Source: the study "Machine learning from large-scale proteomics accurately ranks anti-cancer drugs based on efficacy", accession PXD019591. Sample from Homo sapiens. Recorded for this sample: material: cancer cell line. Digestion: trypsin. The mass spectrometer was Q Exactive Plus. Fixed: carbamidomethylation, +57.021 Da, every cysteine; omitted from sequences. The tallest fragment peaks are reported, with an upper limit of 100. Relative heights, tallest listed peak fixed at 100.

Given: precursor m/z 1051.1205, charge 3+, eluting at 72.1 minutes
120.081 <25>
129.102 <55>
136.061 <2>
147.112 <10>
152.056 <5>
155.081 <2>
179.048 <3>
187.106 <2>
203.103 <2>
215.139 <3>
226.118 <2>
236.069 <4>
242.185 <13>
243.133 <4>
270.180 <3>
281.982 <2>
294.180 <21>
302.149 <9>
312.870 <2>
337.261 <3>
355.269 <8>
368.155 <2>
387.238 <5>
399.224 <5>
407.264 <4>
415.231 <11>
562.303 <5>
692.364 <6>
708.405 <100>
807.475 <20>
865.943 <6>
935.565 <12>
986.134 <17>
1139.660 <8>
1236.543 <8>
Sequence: LKLEDDS(+79.97)EES(+79.97)DAEFDEGFKVPGFLFK
ID confidence: highly likely
PTMs: phosphorylation on S7 and phosphorylation on S10; Measured neutral mass: 3150.340 Da; Stretches of unproven order: L1-K2, E4-D11, A12-F14, D15-E16, G17-F18, P21-F23
Peak annotations:
  147.112 y(1)
  294.180 y(2)
  407.264 y(3)
  708.405 y(6)
  807.475 y(7)
  935.565 y(8)
  1139.660 y(10)
  692.364 y(12)^2
  865.943 y(15)^2
  242.185 b(2)
  355.269 b(3)
  129.102 y(1)-H2O
  337.261 b(3)-H2O
  155.081 PG internal
  215.139 LE-CO internal
  243.133 LE internal
  302.149 PGF internal
  415.231 PGFL internal
  562.303 PGFLF internal
  120.081 imm F